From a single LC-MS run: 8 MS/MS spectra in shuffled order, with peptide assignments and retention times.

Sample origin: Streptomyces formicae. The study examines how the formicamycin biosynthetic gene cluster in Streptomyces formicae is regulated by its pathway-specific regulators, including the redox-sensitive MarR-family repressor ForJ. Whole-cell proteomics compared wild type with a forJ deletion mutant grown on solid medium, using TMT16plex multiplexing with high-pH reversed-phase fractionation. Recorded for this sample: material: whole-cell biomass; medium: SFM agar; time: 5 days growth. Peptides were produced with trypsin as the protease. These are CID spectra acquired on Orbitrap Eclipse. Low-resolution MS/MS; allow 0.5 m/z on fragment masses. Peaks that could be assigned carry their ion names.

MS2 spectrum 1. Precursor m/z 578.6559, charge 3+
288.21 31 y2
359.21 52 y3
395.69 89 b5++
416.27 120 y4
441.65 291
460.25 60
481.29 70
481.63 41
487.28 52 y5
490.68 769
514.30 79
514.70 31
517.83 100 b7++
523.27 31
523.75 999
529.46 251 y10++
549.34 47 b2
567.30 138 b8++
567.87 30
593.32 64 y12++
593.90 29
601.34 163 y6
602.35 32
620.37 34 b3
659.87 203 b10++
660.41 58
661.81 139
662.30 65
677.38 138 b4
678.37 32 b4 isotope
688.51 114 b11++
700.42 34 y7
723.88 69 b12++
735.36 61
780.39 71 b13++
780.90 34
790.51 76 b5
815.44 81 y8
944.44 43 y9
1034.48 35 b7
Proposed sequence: (+304.21)-MLAGLEDVNAGAIR, probability 99%
RT (min): 82.9

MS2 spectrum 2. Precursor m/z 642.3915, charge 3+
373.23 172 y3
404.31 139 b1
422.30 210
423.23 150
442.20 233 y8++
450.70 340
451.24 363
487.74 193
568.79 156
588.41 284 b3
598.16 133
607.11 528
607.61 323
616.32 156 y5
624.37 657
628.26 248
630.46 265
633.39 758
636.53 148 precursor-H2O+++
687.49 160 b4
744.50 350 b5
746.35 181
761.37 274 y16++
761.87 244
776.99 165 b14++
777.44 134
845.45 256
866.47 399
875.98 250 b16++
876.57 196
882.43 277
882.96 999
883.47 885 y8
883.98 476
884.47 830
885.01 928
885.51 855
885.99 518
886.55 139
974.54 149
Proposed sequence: (+304.21)-VALVGVGAAPIGSRPTR, probability 99%
RT (min): 66.1

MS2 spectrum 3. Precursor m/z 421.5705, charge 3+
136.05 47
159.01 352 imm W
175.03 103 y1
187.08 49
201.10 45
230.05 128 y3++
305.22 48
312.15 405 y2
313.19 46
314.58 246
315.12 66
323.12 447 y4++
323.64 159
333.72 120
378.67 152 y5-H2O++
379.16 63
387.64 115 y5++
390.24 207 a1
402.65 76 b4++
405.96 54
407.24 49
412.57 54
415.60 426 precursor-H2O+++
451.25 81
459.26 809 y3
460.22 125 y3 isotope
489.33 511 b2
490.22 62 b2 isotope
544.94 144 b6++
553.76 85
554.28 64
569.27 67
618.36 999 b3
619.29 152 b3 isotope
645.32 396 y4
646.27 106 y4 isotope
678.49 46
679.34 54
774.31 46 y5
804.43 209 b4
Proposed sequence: (+304.21)-LAEWFHR, probability 99%
RT (min): 75.4

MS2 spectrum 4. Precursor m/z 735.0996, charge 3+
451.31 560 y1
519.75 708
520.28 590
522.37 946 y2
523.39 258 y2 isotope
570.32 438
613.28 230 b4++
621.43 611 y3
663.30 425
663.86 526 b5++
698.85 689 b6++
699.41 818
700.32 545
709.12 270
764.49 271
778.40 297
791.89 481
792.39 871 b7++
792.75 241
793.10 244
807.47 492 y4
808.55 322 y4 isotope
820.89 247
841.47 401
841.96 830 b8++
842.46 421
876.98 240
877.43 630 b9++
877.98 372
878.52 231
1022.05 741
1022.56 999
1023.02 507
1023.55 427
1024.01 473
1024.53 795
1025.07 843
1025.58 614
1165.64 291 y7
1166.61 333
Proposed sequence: (+304.21)-WK(+304.21)DWTAWVAK(+304.21), probability 99%
RT (min): 90.3

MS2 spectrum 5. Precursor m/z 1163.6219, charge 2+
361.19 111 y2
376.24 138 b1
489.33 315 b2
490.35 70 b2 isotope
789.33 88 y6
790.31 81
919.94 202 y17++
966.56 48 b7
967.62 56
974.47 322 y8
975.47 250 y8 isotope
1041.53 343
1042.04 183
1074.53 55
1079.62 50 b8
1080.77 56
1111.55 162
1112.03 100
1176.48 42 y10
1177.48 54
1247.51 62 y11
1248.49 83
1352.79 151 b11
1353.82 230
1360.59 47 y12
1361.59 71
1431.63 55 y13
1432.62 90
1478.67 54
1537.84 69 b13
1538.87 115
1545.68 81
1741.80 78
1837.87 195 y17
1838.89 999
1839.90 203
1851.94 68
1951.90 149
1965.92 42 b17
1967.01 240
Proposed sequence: (+304.21)-ALPPVLALASDGQPTDDWR, probability 99%
RT (min): 95.5

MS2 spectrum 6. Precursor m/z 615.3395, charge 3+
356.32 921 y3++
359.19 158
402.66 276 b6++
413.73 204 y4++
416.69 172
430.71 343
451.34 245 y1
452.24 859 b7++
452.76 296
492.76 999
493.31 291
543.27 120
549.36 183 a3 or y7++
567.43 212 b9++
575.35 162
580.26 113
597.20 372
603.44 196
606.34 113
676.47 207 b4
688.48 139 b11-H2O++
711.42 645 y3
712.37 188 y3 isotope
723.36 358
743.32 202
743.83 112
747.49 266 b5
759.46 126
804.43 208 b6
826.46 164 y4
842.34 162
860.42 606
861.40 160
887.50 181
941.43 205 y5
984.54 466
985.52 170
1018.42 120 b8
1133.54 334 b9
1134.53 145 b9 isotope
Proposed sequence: (+304.21)-GSQVAGVDDPYK(+304.21), probability 99%
RT (min): 57.1

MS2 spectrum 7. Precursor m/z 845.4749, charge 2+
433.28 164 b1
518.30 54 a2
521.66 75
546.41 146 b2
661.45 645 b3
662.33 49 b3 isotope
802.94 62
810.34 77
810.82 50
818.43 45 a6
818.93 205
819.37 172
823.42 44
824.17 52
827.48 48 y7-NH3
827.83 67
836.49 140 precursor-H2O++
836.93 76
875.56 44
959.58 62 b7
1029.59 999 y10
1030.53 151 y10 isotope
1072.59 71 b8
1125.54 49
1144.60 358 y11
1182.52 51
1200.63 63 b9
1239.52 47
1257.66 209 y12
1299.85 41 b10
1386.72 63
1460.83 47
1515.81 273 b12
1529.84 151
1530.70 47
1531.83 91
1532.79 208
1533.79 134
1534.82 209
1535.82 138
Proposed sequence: (+304.21)-QIDGGALLQVTDR, probability 99%
RT (min): 72.3

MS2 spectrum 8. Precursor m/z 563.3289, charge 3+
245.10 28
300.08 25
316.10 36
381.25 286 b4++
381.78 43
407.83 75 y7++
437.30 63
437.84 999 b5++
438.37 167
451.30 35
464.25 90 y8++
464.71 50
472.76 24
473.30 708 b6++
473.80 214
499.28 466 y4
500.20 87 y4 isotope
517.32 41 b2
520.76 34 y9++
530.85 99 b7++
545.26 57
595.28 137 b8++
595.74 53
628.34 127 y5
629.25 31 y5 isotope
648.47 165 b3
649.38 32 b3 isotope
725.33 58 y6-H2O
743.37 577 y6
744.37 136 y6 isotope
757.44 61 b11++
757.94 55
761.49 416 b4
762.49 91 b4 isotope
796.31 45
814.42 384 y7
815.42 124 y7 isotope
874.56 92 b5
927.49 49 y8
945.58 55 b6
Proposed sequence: (+304.21)-IVMLLADEPNIR, probability 99%
RT (min): 96.5